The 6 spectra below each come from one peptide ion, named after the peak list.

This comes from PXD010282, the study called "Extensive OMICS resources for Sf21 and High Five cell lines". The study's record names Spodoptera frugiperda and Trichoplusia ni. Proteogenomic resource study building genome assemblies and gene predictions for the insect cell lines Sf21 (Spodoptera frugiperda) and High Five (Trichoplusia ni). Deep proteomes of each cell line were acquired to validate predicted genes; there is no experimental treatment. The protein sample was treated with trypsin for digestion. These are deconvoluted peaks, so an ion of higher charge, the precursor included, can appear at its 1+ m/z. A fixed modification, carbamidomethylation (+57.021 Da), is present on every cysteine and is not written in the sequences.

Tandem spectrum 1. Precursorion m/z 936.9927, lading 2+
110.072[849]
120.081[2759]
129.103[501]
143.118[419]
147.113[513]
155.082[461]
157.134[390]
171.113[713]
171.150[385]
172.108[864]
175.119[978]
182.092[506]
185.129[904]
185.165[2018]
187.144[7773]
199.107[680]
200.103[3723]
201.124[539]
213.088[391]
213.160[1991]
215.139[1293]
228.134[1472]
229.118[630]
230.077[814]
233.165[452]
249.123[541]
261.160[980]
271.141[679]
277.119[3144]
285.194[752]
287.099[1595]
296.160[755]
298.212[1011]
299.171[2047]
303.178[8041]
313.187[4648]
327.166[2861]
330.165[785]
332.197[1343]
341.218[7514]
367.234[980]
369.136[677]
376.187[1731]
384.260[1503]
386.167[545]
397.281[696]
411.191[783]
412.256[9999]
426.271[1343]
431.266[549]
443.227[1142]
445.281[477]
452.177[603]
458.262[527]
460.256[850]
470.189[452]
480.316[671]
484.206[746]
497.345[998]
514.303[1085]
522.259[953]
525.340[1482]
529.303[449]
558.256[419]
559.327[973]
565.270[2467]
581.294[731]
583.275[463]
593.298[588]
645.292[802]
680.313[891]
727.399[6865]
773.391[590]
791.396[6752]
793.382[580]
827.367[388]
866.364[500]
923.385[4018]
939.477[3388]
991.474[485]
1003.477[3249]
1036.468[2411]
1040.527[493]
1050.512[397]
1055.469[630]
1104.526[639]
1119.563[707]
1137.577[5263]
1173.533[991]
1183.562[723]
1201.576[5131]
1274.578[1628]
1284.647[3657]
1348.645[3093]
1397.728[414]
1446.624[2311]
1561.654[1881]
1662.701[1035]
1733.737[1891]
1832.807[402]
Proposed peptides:
1. LVQAIFPTPDPTAM(ox)LDK	near certain
Molecular formula: C85H137N19O26S; Bond coverage: 11 of 16
Assignments:
m/z 120.081: immonium F
m/z 129.103: y1-H2O
m/z 147.113: y1
m/z 185.165: a2
m/z 213.160: b2
m/z 296.160: int PTP
m/z 299.171: int VQA
m/z 313.187: int QAI
m/z 332.197: int AIF
m/z 341.218: b3
m/z 384.260: a4
m/z 412.256: b4
m/z 443.227: int FPTP
m/z 458.262: y4-CH4SO
m/z 460.256: int QAIF
m/z 497.345: a5
m/z 522.259: y4
m/z 525.340: b5
m/z 593.298: y5
m/z 645.292: int PTAM(ox)LD
m/z 727.399: y7-CH4SO
m/z 773.391: y7-H2O
m/z 791.396: y7
m/z 939.477: y9-CH4SO
m/z 1003.477: y9
m/z 1040.527: y10-CH4SO
m/z 1104.526: y10
m/z 1137.577: y11-CH4SO
m/z 1183.562: y11-H2O
m/z 1201.576: y11
m/z 1284.647: y12-CH4SO
m/z 1348.645: y12
m/z 1397.728: y13-CH4SO

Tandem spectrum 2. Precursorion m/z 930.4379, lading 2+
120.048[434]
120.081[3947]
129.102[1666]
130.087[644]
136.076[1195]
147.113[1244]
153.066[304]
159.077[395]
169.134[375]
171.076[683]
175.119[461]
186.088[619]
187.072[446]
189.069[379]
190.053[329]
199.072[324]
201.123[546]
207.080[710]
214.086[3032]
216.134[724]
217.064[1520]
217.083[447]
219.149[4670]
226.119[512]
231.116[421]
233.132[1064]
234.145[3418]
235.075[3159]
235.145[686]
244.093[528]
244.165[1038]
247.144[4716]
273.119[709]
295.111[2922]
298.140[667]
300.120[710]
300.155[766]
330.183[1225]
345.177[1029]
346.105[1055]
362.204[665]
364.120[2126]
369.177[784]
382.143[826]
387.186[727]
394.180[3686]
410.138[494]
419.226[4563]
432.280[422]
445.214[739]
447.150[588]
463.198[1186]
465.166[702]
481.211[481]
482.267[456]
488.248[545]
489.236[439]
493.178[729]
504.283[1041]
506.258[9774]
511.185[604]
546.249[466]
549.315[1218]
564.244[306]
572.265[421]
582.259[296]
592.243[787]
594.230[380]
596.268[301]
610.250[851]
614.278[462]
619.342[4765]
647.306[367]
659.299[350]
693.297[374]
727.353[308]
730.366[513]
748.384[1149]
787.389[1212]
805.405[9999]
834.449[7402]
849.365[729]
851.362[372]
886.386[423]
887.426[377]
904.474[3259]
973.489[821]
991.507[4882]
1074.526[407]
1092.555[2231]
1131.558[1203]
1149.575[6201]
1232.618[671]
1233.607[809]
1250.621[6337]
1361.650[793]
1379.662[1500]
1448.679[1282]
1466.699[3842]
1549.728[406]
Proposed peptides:
1. KKSQLSDTTSSSESCSK	very likely
Molecular formula: C72H126N22O33S; Bond coverage: 5 of 16
Assignments:
m/z 129.102: y1-H2O
m/z 130.087: y1-NH3
m/z 147.113: y1
m/z 216.134: y2-H2O
m/z 234.145: y2
m/z 394.180: y3
m/z 463.198: y4-H2O
m/z 481.211: y4
m/z 592.243: y5-H2O
m/z 610.250: y5
m/z 1232.618: b12-H2O
m/z 1233.607: b12-NH3
m/z 1250.621: b12
m/z 1361.650: b13-H2O
m/z 1379.662: b13
m/z 1448.679: b14-H2O
m/z 1466.699: b14

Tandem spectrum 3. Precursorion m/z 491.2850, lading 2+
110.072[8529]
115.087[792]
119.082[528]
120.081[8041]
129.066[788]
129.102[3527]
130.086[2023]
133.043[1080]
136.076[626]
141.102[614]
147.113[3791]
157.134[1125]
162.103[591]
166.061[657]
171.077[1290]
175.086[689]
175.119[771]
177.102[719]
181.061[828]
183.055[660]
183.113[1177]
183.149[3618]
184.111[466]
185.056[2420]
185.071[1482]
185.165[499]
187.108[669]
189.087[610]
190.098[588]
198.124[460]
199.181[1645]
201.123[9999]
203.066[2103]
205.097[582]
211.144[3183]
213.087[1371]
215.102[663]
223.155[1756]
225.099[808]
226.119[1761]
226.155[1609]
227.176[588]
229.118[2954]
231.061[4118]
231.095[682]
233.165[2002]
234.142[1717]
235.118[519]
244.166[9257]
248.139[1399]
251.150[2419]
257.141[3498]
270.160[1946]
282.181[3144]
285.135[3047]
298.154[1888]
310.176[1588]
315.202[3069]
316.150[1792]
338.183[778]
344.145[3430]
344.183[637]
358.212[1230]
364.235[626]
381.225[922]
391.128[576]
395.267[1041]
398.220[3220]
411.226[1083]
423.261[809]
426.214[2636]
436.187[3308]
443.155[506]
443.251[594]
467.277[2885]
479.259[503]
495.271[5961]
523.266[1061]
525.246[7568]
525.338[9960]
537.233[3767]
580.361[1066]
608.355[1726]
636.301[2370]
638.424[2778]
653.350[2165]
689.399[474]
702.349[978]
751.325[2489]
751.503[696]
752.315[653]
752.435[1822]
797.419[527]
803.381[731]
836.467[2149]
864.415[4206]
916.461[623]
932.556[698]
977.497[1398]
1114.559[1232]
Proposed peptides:
1. DDLLPLAPK	near certain
Molecular formula: C45H76N10O14; Bond coverage: 6 of 8
Assignments:
m/z 129.102: y1-H2O
m/z 130.086: y1-NH3
m/z 147.113: y1
m/z 203.066: a2
m/z 226.155: y2-H2O
m/z 231.061: b2
m/z 244.166: y2
m/z 282.181: int PLA
m/z 315.202: y3
m/z 316.150: a3
m/z 344.145: b3
m/z 395.267: int LPLA
m/z 525.338: y5
m/z 638.424: y6
m/z 751.503: y7

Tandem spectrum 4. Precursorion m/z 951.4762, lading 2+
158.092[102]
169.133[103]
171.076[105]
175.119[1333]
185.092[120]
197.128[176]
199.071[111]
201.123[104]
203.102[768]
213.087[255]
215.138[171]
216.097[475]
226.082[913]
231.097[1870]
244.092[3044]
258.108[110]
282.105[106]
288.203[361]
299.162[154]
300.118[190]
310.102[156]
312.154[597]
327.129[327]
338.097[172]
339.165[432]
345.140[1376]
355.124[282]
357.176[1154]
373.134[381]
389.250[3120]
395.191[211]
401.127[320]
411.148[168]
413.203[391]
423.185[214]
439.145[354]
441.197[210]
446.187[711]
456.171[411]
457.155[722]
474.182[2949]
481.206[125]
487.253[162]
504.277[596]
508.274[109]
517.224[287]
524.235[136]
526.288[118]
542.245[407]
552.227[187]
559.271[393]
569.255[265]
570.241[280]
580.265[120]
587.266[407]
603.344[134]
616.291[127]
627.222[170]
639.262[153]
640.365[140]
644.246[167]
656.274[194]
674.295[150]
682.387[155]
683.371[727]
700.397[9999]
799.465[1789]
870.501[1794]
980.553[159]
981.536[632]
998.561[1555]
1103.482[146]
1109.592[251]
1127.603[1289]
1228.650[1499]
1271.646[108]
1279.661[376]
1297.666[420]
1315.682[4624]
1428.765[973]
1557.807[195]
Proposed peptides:
1. TENEISTEQAVPVDTLR	near certain
Molecular formula: C79H132N22O32; Bond coverage: 15 of 16; Source protein: Cytochrome b-c1 complex subunit Rieske, mitochondrial (LOC118273531, A0A650AV40); Protein positions: 177-193
Assignments:
m/z 158.092: y1-NH3
m/z 169.133: int VP-CO
m/z 175.119: y1
m/z 197.128: int VP
m/z 201.123: int IS
m/z 203.102: a2
m/z 213.087: b2-H2O
m/z 215.138: int TL
m/z 216.097: int EN-CO
m/z 226.082: int EN-H2O
m/z 231.097: b2
m/z 244.092: int EN
m/z 258.108: int EQ
m/z 288.203: y2
m/z 312.154: int PVD
m/z 327.129: b3-H2O
m/z 339.165: int NEI-H2O
m/z 345.140: b3
m/z 355.124: int ENE-H2O
m/z 357.176: int NEI
m/z 373.134: int ENE
m/z 389.250: y3
m/z 413.203: int PVDT
m/z 446.187: a4
m/z 456.171: b4-H2O
m/z 457.155: b4-NH3
m/z 474.182: b4
m/z 487.253: y4-NH3
m/z 504.277: y4
m/z 526.288: int PVDTL
m/z 559.271: a5
m/z 569.255: b5-H2O
m/z 570.241: b5-NH3
m/z 587.266: b5
m/z 603.344: y5
m/z 674.295: b6
m/z 682.387: y6-H2O
m/z 683.371: y6-NH3
m/z 700.397: y6
m/z 799.465: y7
m/z 870.501: y8
m/z 980.553: y9-H2O
m/z 981.536: y9-NH3
m/z 998.561: y9
m/z 1103.482: b10
m/z 1109.592: y10-H2O
m/z 1127.603: y10
m/z 1228.650: y11
m/z 1297.666: y12-H2O
m/z 1315.682: y12
m/z 1428.765: y13
m/z 1557.807: y14

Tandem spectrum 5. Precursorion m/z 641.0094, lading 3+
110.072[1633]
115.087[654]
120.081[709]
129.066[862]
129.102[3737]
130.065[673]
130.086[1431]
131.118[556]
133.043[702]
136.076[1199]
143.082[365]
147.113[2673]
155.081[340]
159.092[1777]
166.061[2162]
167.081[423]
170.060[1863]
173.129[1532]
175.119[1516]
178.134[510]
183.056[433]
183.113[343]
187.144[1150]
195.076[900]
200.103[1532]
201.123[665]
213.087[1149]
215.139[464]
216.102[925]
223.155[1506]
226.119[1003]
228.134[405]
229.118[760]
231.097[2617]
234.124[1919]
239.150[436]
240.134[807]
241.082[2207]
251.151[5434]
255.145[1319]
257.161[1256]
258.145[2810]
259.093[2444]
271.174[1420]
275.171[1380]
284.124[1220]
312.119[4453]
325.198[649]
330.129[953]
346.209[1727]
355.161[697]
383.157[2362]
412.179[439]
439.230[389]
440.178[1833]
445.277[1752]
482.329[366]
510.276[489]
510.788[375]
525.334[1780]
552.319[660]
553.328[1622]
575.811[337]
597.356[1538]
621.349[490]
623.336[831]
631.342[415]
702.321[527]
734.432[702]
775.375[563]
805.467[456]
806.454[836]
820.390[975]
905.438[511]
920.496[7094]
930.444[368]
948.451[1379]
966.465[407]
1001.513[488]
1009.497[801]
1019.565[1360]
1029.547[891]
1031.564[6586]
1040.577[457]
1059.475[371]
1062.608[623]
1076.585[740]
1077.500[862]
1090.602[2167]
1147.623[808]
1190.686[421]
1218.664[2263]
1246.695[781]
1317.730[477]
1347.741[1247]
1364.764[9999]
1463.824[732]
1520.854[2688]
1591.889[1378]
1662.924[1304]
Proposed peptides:
1. EEAAGVPARPQALADVAQK	near certain
Molecular formula: C82H137N25O28; Bond coverage: 11 of 18; Source protein: Protein PTCD3 homolog, mitochondrial (LOC118263788, A0A9R0EG51); Protein positions: 598-616
Assignments:
m/z 129.102: y1-H2O
m/z 130.086: y1-NH3
m/z 147.113: y1
m/z 200.103: int AAG
m/z 228.134: int AGV
m/z 231.097: a2
m/z 241.082: b2-H2O
m/z 257.161: y2-H2O
m/z 258.145: y2-NH3
m/z 259.093: b2
m/z 275.171: y2
m/z 312.119: b3-H2O
m/z 325.198: int PAR
m/z 330.129: b3
m/z 346.209: y3
m/z 383.157: b4-H2O
m/z 440.178: b5-H2O
m/z 445.277: y4
m/z 621.349: int PARPQA
m/z 631.342: y6
m/z 1040.577: y10
m/z 1347.741: y13-NH3
m/z 1364.764: y13
m/z 1463.824: y14
m/z 1520.854: y15
m/z 1591.889: y16
m/z 1662.924: y17

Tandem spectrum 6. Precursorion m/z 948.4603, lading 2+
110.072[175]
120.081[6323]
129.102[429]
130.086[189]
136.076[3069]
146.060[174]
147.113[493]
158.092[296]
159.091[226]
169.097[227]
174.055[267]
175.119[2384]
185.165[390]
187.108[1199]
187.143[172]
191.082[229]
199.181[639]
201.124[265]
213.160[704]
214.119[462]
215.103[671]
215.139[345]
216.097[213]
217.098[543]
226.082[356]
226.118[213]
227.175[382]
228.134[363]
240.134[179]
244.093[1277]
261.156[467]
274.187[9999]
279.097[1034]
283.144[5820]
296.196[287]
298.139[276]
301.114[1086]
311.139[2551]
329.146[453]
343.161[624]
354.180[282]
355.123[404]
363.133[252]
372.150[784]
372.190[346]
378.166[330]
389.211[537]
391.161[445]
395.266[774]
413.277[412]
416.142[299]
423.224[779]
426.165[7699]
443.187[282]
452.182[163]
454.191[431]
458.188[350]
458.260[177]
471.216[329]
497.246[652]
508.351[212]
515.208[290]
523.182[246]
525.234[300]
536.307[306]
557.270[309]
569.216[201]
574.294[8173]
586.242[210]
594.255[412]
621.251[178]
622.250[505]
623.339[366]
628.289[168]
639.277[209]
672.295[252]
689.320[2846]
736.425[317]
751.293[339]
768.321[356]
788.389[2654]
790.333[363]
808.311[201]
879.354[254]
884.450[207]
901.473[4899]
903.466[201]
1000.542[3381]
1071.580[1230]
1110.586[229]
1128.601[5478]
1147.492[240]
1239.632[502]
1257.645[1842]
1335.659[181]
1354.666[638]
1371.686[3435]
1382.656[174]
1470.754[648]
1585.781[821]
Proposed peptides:
1. FYDVNEGAVLVDGQDVR	near certain
Molecular formula: C83H126N22O29; Bond coverage: 14 of 16
Assignments:
m/z 120.081: immonium F
m/z 136.076: immonium Y
m/z 158.092: y1-NH3
m/z 175.119: y1
m/z 185.165: int VL-CO
m/z 187.108: int DV-CO
m/z 213.160: int VL
m/z 214.119: int VN
m/z 215.103: int DV
m/z 216.097: int NE-CO
m/z 226.082: int NE-H2O
m/z 228.134: int GAV
m/z 244.093: int NE
m/z 274.187: y2
m/z 279.097: int YD
m/z 283.144: a2
m/z 301.114: int NEG
m/z 311.139: b2
m/z 329.146: int DVN
m/z 343.161: int VNE
m/z 372.150: int NEGA
m/z 372.190: y3-NH3
m/z 378.166: int YDV
m/z 389.211: y3
m/z 416.142: int DGQD
m/z 426.165: b3
m/z 458.188: int DVNE
m/z 525.234: b4
m/z 557.270: y5-NH3
m/z 574.294: y5
m/z 622.250: b5-NH3
m/z 639.277: b5
m/z 672.295: y6-NH3
m/z 689.320: y6
m/z 751.293: b6-NH3
m/z 768.321: b6
m/z 788.389: y7
m/z 808.311: b7-NH3
m/z 879.354: b8-NH3
m/z 884.450: y8-NH3
m/z 901.473: y8
m/z 1000.542: y9
m/z 1071.580: y10
m/z 1110.586: y11-H2O
m/z 1128.601: y11
m/z 1239.632: y12-H2O
m/z 1257.645: y12
m/z 1354.666: y13-NH3
m/z 1371.686: y13
m/z 1470.754: y14
m/z 1585.781: y15